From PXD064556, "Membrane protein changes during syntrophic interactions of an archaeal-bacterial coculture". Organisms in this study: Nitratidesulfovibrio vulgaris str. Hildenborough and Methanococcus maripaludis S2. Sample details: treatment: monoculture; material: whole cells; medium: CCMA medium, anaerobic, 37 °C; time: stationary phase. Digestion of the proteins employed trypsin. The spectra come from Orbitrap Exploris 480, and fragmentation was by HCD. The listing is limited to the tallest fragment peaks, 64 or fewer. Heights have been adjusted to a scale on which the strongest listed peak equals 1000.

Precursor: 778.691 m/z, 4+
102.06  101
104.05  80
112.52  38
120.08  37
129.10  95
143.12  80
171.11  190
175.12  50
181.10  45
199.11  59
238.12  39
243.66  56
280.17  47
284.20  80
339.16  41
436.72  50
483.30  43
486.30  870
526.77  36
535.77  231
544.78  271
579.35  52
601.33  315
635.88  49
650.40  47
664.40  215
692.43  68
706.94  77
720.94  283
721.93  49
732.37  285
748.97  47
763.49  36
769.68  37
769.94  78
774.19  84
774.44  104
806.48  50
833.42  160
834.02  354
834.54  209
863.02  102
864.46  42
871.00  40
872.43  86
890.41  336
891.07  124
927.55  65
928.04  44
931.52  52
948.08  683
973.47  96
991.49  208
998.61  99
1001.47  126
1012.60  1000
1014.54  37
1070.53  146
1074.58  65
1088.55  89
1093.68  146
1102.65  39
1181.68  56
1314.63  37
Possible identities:
1. VALAQVLIREPHLILLDEPTGTMDPITR (prob. 99%)
PTMs: none | Theoretical neutral mass: 3110.7162 Da | Bonds covered: 15 of 27 | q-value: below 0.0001 | From protein: Methyl coenzyme M reductase, component A2 (atwA, Q6LZK7) | Taxon: Methanococcus maripaludis | Observed mass: 3110.735 Da | Order taken from the database: V1-A2, A4-Q5, V6-E10, P11-H12, L16-D17, T20-G21, P25-T27
Peak identities: imm. E = 102.06, imm. M = 104.05, a2 = 143.12, b2 = 171.11, y1 = 175.12, int. PT-H2O = 181.10, int. PT = 199.11, y4^2 = 243.66, b3 = 284.20, y8-H2O^2 = 436.72, b5 = 483.30, y4 = 486.30, y10-H2O^2 = 535.77, y10^2 = 544.78, y5 = 601.33, b12^2 = 664.40, b13^2 = 720.94, y6 = 732.37, parent-H2O^4 = 774.19, parent-NH3^4 = 774.44, y7 = 833.42, b15^2 = 834.02, y8-H2O = 872.43, b17^2 = 948.08, y9-H2O = 973.47, y9 = 991.49, b18^2 = 1012.60, y10-H2O = 1070.53, y10 = 1088.55, b10 = 1093.68, b20-H2O^2 = 1102.65, b22-H2O^2 = 1181.68